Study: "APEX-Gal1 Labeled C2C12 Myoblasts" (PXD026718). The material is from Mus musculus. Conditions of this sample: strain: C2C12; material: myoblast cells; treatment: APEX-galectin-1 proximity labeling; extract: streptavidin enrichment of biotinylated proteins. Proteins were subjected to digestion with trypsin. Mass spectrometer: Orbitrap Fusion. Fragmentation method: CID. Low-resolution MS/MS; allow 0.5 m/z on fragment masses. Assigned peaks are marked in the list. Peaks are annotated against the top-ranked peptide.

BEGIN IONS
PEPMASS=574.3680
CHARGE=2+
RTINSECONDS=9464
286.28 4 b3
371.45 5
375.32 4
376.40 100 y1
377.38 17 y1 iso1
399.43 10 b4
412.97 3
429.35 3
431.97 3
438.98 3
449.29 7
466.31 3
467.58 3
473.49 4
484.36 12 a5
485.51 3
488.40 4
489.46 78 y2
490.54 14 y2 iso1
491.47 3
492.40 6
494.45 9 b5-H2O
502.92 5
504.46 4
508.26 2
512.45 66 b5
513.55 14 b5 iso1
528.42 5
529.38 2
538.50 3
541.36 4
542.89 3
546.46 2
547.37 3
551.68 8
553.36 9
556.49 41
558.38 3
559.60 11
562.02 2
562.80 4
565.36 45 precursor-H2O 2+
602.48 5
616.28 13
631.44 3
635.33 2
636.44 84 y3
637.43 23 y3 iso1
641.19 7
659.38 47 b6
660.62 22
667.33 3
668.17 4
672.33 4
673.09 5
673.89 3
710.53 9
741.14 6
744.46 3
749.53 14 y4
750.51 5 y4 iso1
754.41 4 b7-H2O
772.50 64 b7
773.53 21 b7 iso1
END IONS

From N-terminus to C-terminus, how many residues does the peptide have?
The peptide has 8 residues.

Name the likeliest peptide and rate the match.
GLDLLFLK[+229.1629] [highly likely]

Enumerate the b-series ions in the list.
b3, b4, b5, b6 and b7.

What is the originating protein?
MLV-related proviral Env polyprotein (P10404), residues 514 to 521 (other genes whose proteins hold it: 17).

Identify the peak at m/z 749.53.
m/z 749.53 is assigned as y4, that is, the last 4 residues (LFLK), charge 1+.

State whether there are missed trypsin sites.
Zero.